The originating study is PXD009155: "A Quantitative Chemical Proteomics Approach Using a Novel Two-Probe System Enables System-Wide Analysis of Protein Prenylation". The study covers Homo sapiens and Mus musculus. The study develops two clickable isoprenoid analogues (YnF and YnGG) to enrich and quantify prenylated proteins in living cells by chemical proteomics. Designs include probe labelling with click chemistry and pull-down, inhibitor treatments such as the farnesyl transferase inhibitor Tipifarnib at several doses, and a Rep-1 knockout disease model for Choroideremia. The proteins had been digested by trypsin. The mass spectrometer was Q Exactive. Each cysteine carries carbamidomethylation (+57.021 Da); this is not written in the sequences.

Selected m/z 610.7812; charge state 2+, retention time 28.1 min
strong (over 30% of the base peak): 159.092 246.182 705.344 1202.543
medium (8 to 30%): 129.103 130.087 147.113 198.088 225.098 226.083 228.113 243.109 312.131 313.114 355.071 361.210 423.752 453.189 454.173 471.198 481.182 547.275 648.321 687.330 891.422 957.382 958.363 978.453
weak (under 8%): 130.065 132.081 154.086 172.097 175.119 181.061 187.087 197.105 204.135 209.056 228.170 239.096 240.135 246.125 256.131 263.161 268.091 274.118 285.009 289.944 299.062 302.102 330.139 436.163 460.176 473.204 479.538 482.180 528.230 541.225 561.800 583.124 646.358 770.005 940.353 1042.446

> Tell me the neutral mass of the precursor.
(m/z − 1.00728) × 2 = 1219.548 Da.

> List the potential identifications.
QNSWGTGEDVK
Conf.: high
Also possible: none found

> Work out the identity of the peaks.
  129.10 y1-H2O
  130.09 y1-NH3
  147.11 y1
  159.09 immonium W
  225.10 b2-H2O
  226.08 b2-NH3
  228.17 y2-H2O
  243.11 b2
  246.13 internal SW-CO
  246.18 y2
  274.12 internal SW
  312.13 b3-H2O
  313.11 b3-NH3
  330.14 b3
  361.21 y3
  547.28 y5
  648.32 y6
  687.33 y7-H2O
  705.34 y7
  891.42 y8
  957.38 b9-H2O
  958.36 b9-NH3
  978.45 y9

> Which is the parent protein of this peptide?
Lamin-B1 (LMNB1, P20700, Homo sapiens), residues 518 to 528 (shared; other genes: 1).

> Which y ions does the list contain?
y1, y2, y3, y5, y6, y7, y8 and y9.

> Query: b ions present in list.
b2 and b3.